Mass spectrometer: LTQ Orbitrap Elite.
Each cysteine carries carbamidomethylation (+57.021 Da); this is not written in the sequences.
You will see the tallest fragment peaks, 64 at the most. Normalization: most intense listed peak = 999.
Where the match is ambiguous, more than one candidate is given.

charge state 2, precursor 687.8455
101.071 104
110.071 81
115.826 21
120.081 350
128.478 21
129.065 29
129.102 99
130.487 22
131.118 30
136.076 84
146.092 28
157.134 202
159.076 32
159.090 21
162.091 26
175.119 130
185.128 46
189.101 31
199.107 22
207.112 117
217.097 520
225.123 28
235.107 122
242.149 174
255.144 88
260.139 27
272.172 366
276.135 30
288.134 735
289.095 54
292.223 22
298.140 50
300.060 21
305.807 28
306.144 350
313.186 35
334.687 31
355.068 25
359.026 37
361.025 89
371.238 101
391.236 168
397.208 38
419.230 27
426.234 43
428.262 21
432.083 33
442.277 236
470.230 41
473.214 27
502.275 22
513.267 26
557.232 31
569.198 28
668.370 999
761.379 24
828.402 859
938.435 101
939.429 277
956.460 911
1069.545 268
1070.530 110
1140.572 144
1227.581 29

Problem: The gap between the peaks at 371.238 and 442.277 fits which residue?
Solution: The difference is 71.039, which corresponds to alanine (A), residue mass 71.037.

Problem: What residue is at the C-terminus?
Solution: The residue is arginine (R).

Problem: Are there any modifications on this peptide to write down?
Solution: None.

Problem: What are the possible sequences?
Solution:
1. FSAIQCPEAVPR [confident, 99%]

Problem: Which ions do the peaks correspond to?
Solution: immonium Q (101.071); immonium F (120.081); internal AI-CO (157.134); internal SA (159.076); y1 (175.119); internal AI (185.128); a2 (207.112); b2-H2O (217.097); b2 (235.107); internal IQ (242.149); y2-NH3 (255.144); y2 (272.172); b3-H2O (288.134); internal QC (289.095); internal PEA (298.140); b3 (306.144); internal AIQ (313.186); y6²⁺ (334.687); y3 (371.238); a4 (391.236); internal PEAV (397.208); b4 (419.230); y4 (442.277); internal AIQC (473.214); y6 (668.370); y7 (828.402); y8-NH3 (939.429); y8 (956.460); y9 (1069.545); y10 (1140.572)

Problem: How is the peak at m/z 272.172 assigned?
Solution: What appears at m/z 272.172 is y2, namely the last 2 residues (PR), charge 1+.